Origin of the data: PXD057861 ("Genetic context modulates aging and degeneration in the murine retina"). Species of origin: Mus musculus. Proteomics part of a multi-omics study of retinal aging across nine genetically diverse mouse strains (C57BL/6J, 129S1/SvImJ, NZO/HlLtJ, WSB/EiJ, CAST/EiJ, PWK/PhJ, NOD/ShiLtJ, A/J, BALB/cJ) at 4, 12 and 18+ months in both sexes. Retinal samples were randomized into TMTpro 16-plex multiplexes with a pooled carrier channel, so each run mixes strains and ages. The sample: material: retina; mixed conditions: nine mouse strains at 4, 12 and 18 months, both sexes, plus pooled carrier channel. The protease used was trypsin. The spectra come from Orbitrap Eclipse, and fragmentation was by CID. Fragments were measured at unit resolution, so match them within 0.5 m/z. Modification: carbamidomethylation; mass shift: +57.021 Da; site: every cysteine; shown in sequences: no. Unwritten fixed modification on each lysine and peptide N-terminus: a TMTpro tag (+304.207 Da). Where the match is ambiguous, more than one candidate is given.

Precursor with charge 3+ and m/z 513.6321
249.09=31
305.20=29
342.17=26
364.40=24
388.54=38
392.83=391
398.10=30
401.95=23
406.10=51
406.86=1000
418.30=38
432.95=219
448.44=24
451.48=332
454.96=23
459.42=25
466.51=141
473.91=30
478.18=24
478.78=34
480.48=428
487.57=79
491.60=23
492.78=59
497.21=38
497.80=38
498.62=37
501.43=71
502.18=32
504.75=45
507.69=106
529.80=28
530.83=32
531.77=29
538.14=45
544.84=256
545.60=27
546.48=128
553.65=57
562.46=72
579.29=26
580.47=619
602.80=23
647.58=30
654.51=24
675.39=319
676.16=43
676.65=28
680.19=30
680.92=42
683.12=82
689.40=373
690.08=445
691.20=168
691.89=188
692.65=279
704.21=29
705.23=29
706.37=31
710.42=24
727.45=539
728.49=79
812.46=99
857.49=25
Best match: LQEHFEK
Assignment confidence: near certain, 99%
Elemental formula: C58[13C]14H113N13[15N]4O19
Mass error: -0.3 ppm
Intensity explained: 54%
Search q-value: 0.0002
Protein: Protein PTHB1 (Bbs9, Q811G0)
Residues the ladder does not order: none
Ion assignments: y1 (451.48) | y2 (580.47) | y3 (727.45) | y4^2 (432.95) | b1 (418.30) | b2 (546.48) | b3 (675.39) | b4 (812.46) | b4^2 (406.86) | b5^2 (480.48) | b6^2 (544.84) | parent-H2O^3 (507.69) | y3 iso1 (728.49)